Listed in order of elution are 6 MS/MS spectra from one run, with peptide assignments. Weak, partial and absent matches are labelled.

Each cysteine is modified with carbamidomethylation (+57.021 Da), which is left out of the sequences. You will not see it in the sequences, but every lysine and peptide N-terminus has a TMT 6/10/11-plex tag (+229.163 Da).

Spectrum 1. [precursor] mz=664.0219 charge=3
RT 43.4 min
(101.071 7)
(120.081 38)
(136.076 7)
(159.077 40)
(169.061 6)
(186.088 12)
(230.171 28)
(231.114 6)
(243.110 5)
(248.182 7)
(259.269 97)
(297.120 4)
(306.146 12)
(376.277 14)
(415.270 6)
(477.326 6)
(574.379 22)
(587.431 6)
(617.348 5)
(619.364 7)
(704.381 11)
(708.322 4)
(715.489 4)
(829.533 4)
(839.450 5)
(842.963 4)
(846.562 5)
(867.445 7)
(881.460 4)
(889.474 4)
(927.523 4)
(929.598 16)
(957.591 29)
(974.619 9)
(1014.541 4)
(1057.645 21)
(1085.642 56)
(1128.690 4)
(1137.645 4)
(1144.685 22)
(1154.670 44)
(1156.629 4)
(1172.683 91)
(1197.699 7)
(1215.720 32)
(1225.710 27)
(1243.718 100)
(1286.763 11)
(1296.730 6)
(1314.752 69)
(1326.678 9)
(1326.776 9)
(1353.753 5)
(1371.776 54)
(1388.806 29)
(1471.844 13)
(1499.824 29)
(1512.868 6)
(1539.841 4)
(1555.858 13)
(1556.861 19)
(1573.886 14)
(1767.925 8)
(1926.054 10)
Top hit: ASQTSYFNANTPTK picked at isotope +2
How sure: tentative
Runners-up: ASQTSYFN[Deamidated]ANTPTK picked at isotope +1 (doubtful)
Either deamidation, or the instrument picked a heavier isotope.
Measured neutral mass: 1989.044 Da (M+2 peak)
Peak labels (best match):
(101.071 7) <imm Q>
(120.081 38) <imm F>
(136.076 7) <imm Y>
(159.077 40) <n/a>
(169.061 6) <n/a>
(186.088 12) <n/a>
(230.171 28) <cleaved tag>
(231.114 6) <n/a>
(243.110 5) <n/a>
(248.182 7) <n/a>
(259.269 97) <n/a>
(297.120 4) <n/a>
(306.146 12) <n/a>
(376.277 14) <y1>
(415.270 6) <n/a>
(477.326 6) <y2>
(574.379 22) <y3>
(587.431 6) <n/a>
(617.348 5) <b4>
(619.364 7) <n/a>
(704.381 11) <b5>
(708.322 4) <n/a>
(715.489 4) <n/a>
(829.533 4) <n/a>
(839.450 5) <a6>
(842.963 4) <n/a>
(846.562 5) <n/a>
(867.445 7) <b6>
(881.460 4) <n/a>
(889.474 4) <n/a>
(927.523 4) <n/a>
(929.598 16) <n/a>
(957.591 29) <n/a>
(974.619 9) <n/a>
(1014.541 4) <n/a>
(1057.645 21) <n/a>
(1085.642 56) <n/a>
(1128.690 4) <n/a>
(1137.645 4) <n/a>
(1144.685 22) <n/a>
(1154.670 44) <n/a>
(1156.629 4) <n/a>
(1172.683 91) <n/a>
(1197.699 7) <n/a>
(1215.720 32) <n/a>
(1225.710 27) <n/a>
(1243.718 100) <n/a>
(1286.763 11) <n/a>
(1296.730 6) <n/a>
(1314.752 69) <n/a>
(1326.678 9) <n/a>
(1326.776 9) <n/a>
(1353.753 5) <n/a>
(1371.776 54) <n/a>
(1388.806 29) <n/a>
(1471.844 13) <n/a>
(1499.824 29) <n/a>
(1512.868 6) <n/a>
(1539.841 4) <n/a>
(1555.858 13) <n/a>
(1556.861 19) <n/a>
(1573.886 14) <n/a>
(1767.925 8) <n/a>
(1926.054 10) <n/a>

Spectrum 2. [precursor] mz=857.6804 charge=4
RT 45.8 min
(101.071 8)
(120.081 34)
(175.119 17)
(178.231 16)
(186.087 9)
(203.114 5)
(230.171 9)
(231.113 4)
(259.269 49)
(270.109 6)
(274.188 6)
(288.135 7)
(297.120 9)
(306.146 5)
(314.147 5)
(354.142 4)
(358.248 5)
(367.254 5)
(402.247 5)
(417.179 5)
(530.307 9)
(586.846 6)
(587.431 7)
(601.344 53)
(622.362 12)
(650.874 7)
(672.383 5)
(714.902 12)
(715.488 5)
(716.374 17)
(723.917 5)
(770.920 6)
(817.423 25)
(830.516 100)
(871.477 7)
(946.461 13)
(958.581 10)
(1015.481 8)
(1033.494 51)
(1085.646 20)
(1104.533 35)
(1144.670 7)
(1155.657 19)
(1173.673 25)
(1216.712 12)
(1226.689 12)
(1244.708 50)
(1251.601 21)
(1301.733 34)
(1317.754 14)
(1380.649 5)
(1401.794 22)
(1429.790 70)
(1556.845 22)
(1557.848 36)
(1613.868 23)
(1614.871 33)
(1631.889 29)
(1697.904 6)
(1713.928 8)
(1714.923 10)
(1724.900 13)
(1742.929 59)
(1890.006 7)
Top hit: KQN[Deamidated]QQSAGQQGQFGTEFASETDAQQVR
How sure: fairly confident
Runners-up: KQNQQSAGQQGQFGTEFASETDAQQVR picked at isotope +1 (doubtful)
Mods: deamidation on N3 | Measured neutral mass: 3426.692 Da
Peak labels (best match):
(101.071 8) <imm Q>
(120.081 34) <imm F>
(175.119 17) <y1>
(178.231 16) <n/a>
(186.087 9) <internal-GQ>
(203.114 5) <n/a>
(230.171 9) <cleaved tag>
(231.113 4) <n/a>
(259.269 49) <n/a>
(270.109 6) <n/a>
(274.188 6) <y2>
(288.135 7) <internal-FGT-H2O>
(297.120 9) <n/a>
(306.146 5) <internal-FGT>
(314.147 5) <internal-GQQ>
(354.142 4) <n/a>
(358.248 5) <b2²⁺>
(367.254 5) <n/a>
(402.247 5) <y3>
(417.179 5) <n/a>
(530.307 9) <y4>
(586.846 6) <n/a>
(587.431 7) <b1>
(601.344 53) <y5>
(622.362 12) <n/a>
(650.874 7) <n/a>
(672.383 5) <n/a>
(714.902 12) <n/a>
(715.488 5) <b2>
(716.374 17) <y6>
(723.917 5) <n/a>
(770.920 6) <b10-NH3²⁺>
(817.423 25) <y7>
(830.516 100) <b3>
(871.477 7) <n/a>
(946.461 13) <y8>
(958.581 10) <b4>
(1015.481 8) <y9-H2O>
(1033.494 51) <y9>
(1085.646 20) <n/a>
(1104.533 35) <y10>
(1144.670 7) <n/a>
(1155.657 19) <b6-H2O>
(1173.673 25) <b6>
(1216.712 12) <a7>
(1226.689 12) <b7-H2O>
(1244.708 50) <b7>
(1251.601 21) <y11>
(1301.733 34) <b8>
(1317.754 14) <n/a>
(1380.649 5) <y12>
(1401.794 22) <a9>
(1429.790 70) <b9>
(1556.845 22) <n/a>
(1557.848 36) <b10>
(1613.868 23) <n/a>
(1614.871 33) <b11>
(1631.889 29) <n/a>
(1697.904 6) <n/a>
(1713.928 8) <n/a>
(1714.923 10) <a12>
(1724.900 13) <b12-H2O>
(1742.929 59) <b12>
(1890.006 7) <b13>

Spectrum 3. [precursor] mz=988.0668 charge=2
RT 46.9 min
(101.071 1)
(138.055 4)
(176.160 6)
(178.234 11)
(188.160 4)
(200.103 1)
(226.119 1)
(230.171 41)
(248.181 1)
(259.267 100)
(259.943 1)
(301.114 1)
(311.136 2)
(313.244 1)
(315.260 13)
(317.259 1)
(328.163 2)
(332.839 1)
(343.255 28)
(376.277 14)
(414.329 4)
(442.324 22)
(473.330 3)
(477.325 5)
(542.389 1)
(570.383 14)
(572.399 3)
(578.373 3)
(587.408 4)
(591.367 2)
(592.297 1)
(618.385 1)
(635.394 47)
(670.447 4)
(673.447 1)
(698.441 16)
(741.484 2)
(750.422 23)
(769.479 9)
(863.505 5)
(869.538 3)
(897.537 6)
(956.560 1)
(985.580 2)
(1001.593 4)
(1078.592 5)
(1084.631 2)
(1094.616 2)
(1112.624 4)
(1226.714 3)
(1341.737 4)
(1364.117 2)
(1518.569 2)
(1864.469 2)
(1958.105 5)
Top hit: LVQQAQSQLN[Deamidated]GTTK
How sure: confident
Runners-up: none
Mods: deamidation on N10 | Measured neutral mass: 1974.119 Da
Peak labels:
(101.071 1) <imm Q>
(138.055 4) <n/a>
(176.160 6) <n/a>
(178.234 11) <n/a>
(188.160 4) <n/a>
(200.103 1) <internal-QA>
(226.119 1) <n/a>
(230.171 41) <cleaved tag>
(248.181 1) <n/a>
(259.267 100) <n/a>
(259.943 1) <n/a>
(301.114 1) <n/a>
(311.136 2) <n/a>
(313.244 1) <n/a>
(315.260 13) <a1>
(317.259 1) <n/a>
(328.163 2) <internal-QQA>
(332.839 1) <n/a>
(343.255 28) <b1>
(376.277 14) <y1>
(414.329 4) <a2>
(442.324 22) <b2>
(473.330 3) <n/a>
(477.325 5) <y2>
(542.389 1) <a3>
(570.383 14) <b3>
(572.399 3) <n/a>
(578.373 3) <y3>
(587.408 4) <n/a>
(591.367 2) <n/a>
(592.297 1) <n/a>
(618.385 1) <n/a>
(635.394 47) <y4>
(670.447 4) <a4>
(673.447 1) <n/a>
(698.441 16) <b4>
(741.484 2) <a5>
(750.422 23) <y5>
(769.479 9) <b5>
(863.505 5) <y6>
(869.538 3) <a6>
(897.537 6) <b6>
(956.560 1) <n/a>
(985.580 2) <n/a>
(1001.593 4) <n/a>
(1078.592 5) <y8>
(1084.631 2) <a8>
(1094.616 2) <b8-H2O>
(1112.624 4) <b8>
(1226.714 3) <n/a>
(1341.737 4) <n/a>
(1364.117 2) <n/a>
(1518.569 2) <n/a>
(1864.469 2) <n/a>
(1958.105 5) <n/a>

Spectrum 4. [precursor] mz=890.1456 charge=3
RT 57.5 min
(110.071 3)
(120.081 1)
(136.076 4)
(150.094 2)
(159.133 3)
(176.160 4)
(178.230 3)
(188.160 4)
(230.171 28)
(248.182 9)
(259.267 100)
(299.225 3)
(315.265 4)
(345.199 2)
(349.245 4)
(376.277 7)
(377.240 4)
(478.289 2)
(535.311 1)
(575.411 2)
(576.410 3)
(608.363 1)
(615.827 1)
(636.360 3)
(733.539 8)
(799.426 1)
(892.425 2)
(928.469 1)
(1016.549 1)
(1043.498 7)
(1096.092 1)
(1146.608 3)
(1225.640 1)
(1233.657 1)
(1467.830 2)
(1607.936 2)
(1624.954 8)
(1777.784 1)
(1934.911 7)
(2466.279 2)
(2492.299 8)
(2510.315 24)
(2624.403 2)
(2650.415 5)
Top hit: FTGTYEDYLRENTDKK picked at isotope +1
How sure: confident
Runners-up: none
Mods: only the fixed ones | Measured neutral mass: 2667.415 Da (M+1 peak)
Peak labels:
(110.071 3) <n/a>
(120.081 1) <imm F>
(136.076 4) <imm Y>
(150.094 2) <n/a>
(159.133 3) <n/a>
(176.160 4) <n/a>
(178.230 3) <n/a>
(188.160 4) <n/a>
(230.171 28) <cleaved tag>
(248.182 9) <n/a>
(259.267 100) <n/a>
(299.225 3) <n/a>
(315.265 4) <n/a>
(345.199 2) <n/a>
(349.245 4) <a1>
(376.277 7) <y1>
(377.240 4) <b1>
(478.289 2) <b2>
(535.311 1) <b3>
(575.411 2) <n/a>
(576.410 3) <n/a>
(608.363 1) <a4>
(615.827 1) <n/a>
(636.360 3) <b4>
(733.539 8) <y2>
(799.426 1) <b5>
(892.425 2) <n/a>
(928.469 1) <b6>
(1016.549 1) <y12²⁺>
(1043.498 7) <b7>
(1096.092 1) <n/a>
(1146.608 3) <n/a>
(1225.640 1) <n/a>
(1233.657 1) <n/a>
(1467.830 2) <n/a>
(1607.936 2) <y9-NH3>
(1624.954 8) <y9>
(1777.784 1) <n/a>
(1934.911 7) <b14>
(2466.279 2) <n/a>
(2492.299 8) <n/a>
(2510.315 24) <n/a>
(2624.403 2) <n/a>
(2650.415 5) <n/a>

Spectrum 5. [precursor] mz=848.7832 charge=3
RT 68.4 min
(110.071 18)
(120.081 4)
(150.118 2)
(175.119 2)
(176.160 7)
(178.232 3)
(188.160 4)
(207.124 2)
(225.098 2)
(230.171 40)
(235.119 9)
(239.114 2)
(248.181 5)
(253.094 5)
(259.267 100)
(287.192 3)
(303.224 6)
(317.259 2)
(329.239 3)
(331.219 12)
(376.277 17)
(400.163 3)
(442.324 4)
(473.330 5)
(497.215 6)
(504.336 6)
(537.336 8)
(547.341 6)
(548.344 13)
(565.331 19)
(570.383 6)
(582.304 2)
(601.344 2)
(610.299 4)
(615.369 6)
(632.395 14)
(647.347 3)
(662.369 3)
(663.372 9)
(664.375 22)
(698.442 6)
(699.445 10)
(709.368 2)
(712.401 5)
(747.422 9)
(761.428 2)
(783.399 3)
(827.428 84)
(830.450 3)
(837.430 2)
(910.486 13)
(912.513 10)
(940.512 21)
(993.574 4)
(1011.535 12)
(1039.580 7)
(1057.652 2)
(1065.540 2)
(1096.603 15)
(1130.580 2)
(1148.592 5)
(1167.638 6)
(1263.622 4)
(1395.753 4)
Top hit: TPHFDLVGAIDHTYDQQK picked at isotope +1
How sure: confident
Runners-up: none
Mods: only the fixed ones | Measured neutral mass: 2543.328 Da (M+1 peak)
Peak labels:
(110.071 18) <imm H>
(120.081 4) <imm F>
(150.118 2) <n/a>
(175.119 2) <n/a>
(176.160 7) <n/a>
(178.232 3) <n/a>
(188.160 4) <n/a>
(207.124 2) <internal-PH-CO>
(225.098 2) <internal-DH-CO>
(230.171 40) <cleaved tag>
(235.119 9) <internal-PH>
(239.114 2) <internal-HT>
(248.181 5) <n/a>
(253.094 5) <internal-DH>
(259.267 100) <n/a>
(287.192 3) <n/a>
(303.224 6) <a1>
(317.259 2) <n/a>
(329.239 3) <n/a>
(331.219 12) <b1>
(376.277 17) <y1>
(400.163 3) <internal-HFD>
(442.324 4) <n/a>
(473.330 5) <n/a>
(497.215 6) <internal-PHFD>
(504.336 6) <y2>
(537.336 8) <a3>
(547.341 6) <n/a>
(548.344 13) <n/a>
(565.331 19) <b3>
(570.383 6) <n/a>
(582.304 2) <n/a>
(601.344 2) <n/a>
(610.299 4) <internal-PHFDL>
(615.369 6) <y3-NH3>
(632.395 14) <y3>
(647.347 3) <n/a>
(662.369 3) <n/a>
(663.372 9) <n/a>
(664.375 22) <n/a>
(698.442 6) <n/a>
(699.445 10) <n/a>
(709.368 2) <internal-PHFDLV>
(712.401 5) <b4>
(747.422 9) <y4>
(761.428 2) <n/a>
(783.399 3) <n/a>
(827.428 84) <b5>
(830.450 3) <n/a>
(837.430 2) <n/a>
(910.486 13) <y5>
(912.513 10) <a6>
(940.512 21) <b6>
(993.574 4) <n/a>
(1011.535 12) <y6>
(1039.580 7) <b7>
(1057.652 2) <n/a>
(1065.540 2) <n/a>
(1096.603 15) <b8>
(1130.580 2) <y7-H2O>
(1148.592 5) <y7>
(1167.638 6) <b9>
(1263.622 4) <y8>
(1395.753 4) <b11>

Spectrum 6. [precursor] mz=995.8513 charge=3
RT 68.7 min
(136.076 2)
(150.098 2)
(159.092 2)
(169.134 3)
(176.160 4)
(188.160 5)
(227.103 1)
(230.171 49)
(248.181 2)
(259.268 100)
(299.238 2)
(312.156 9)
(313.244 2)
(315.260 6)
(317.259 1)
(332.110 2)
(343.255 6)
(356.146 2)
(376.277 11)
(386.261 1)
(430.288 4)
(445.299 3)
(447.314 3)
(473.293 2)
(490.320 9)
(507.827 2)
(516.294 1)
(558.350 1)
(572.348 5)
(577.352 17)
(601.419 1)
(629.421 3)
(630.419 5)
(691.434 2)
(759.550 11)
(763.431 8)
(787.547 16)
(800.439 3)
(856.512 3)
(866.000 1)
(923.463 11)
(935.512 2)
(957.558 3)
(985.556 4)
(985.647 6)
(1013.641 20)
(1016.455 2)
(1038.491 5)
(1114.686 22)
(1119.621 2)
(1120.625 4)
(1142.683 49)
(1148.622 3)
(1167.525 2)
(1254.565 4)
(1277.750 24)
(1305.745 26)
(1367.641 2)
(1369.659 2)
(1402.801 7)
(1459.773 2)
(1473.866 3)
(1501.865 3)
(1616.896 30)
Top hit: ISKPEEYPVDLSEDCWSNK picked at isotope +2
How sure: confident
Runners-up: none
Mods: only the fixed ones | Measured neutral mass: 2984.532 Da (M+2 peak)
Peak labels:
(136.076 2) <imm Y>
(150.098 2) <n/a>
(159.092 2) <imm W>
(169.134 3) <n/a>
(176.160 4) <n/a>
(188.160 5) <n/a>
(227.103 1) <internal-PE>
(230.171 49) <cleaved tag>
(248.181 2) <n/a>
(259.268 100) <n/a>
(299.238 2) <n/a>
(312.156 9) <internal-PVD>
(313.244 2) <n/a>
(315.260 6) <a1>
(317.259 1) <n/a>
(332.110 2) <internal-SED>
(343.255 6) <b1>
(356.146 2) <internal-PEE>
(376.277 11) <y1>
(386.261 1) <n/a>
(430.288 4) <b2>
(445.299 3) <internal-SK>
(447.314 3) <n/a>
(473.293 2) <y2-NH3>
(490.320 9) <y2>
(507.827 2) <n/a>
(516.294 1) <n/a>
(558.350 1) <n/a>
(572.348 5) <n/a>
(577.352 17) <y3>
(601.419 1) <n/a>
(629.421 3) <n/a>
(630.419 5) <n/a>
(691.434 2) <n/a>
(759.550 11) <a3>
(763.431 8) <y4>
(787.547 16) <b3>
(800.439 3) <b10-NH3²⁺>
(856.512 3) <n/a>
(866.000 1) <n/a>
(923.463 11) <y5>
(935.512 2) <n/a>
(957.558 3) <n/a>
(985.556 4) <n/a>
(985.647 6) <a5>
(1013.641 20) <b5>
(1016.455 2) <n/a>
(1038.491 5) <y6>
(1114.686 22) <a6>
(1119.621 2) <n/a>
(1120.625 4) <n/a>
(1142.683 49) <b6>
(1148.622 3) <n/a>
(1167.525 2) <y7>
(1254.565 4) <y8>
(1277.750 24) <a7>
(1305.745 26) <b7>
(1367.641 2) <y9>
(1369.659 2) <n/a>
(1402.801 7) <b8>
(1459.773 2) <n/a>
(1473.866 3) <a9>
(1501.865 3) <b9>
(1616.896 30) <b10>

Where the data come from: organism=Bacillus subtilis PY79. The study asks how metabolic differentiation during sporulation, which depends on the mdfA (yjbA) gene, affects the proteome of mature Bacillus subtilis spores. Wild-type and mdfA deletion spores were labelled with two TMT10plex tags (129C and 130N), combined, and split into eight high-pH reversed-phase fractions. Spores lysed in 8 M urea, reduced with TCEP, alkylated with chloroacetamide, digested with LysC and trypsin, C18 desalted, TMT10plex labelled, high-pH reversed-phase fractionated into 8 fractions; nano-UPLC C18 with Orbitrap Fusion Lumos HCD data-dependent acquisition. Sample details: strain: PY79; material: mature spores; extract: high pH reversed-phase peptide fraction; fraction: 4. Protease: trypsin.